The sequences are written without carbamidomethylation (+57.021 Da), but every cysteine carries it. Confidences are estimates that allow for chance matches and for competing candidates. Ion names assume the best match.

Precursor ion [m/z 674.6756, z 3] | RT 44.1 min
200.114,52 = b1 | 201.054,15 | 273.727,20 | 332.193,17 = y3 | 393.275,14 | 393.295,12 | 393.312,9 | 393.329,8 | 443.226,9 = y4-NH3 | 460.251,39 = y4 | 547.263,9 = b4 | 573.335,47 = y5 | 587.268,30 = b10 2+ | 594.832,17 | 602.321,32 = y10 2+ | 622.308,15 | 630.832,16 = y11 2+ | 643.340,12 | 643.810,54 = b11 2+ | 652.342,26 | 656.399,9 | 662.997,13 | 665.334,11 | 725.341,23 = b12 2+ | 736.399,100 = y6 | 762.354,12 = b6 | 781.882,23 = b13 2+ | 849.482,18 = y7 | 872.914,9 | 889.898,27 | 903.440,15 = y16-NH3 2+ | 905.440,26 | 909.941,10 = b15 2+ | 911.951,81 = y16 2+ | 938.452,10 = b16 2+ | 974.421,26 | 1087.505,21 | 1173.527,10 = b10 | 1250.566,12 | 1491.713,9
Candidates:
1. (+43.01)-RPSYTNGPQEIYIQQGK [outside chance]

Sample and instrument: Protease for the digest: trypsin. Instrument and fragmentation method: LTQ Orbitrap, CID.